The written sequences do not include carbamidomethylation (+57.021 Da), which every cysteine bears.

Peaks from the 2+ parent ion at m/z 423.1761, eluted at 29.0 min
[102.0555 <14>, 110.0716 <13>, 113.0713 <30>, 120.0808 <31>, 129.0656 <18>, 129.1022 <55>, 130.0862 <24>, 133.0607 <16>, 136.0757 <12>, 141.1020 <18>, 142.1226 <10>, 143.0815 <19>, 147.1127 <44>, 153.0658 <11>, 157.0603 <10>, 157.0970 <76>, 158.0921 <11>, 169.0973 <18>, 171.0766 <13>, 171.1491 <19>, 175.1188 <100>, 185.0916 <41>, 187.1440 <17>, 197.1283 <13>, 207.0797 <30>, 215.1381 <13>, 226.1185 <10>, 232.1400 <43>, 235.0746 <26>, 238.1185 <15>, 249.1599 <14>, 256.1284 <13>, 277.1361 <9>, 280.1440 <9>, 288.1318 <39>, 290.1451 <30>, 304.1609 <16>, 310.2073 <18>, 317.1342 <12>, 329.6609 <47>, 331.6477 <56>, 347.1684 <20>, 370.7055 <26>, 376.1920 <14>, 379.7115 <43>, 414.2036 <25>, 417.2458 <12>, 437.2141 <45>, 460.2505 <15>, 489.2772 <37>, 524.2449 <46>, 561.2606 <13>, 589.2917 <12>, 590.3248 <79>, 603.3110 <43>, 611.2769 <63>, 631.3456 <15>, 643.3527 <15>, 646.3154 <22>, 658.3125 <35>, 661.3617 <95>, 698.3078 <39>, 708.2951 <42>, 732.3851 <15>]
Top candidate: M[Oxidation]SSSFDR (high)
Modifications: oxidation on M1 | Molecular formula: C33H52N10O14S | Mass error: -1.0 ppm | Explained intensity: 24% | Bonds covered: 6 of 6 | Protein's organism: Mus musculus | Observed mass: 844.338 Da
Ions assigned: F immonium at 120.0808; y1-NH3 at 158.0921; b2-CH4SO at 171.0766; y1 at 175.1188; a2 at 207.0797; b2 at 235.0746; y2 at 290.1451; y3 at 437.2141; y4 at 524.2449; y5 at 611.2769; y6 at 698.3078

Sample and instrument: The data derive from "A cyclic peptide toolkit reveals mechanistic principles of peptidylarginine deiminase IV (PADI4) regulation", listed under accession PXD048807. The sample derives from Mus musculus. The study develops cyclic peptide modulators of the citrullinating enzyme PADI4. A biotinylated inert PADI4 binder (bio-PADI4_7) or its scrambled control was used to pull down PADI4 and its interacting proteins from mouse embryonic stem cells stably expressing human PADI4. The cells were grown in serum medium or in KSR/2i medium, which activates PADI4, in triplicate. Recorded for this sample: strain: E14 mouse embryonic stem cells; material: cell lysate; genotype: stable expression of human PADI4; extract: cyclic peptide pull-down. The proteins had been digested by trypsin. The mass spectrometer used was Q Exactive, with HCD as the fragmentation method.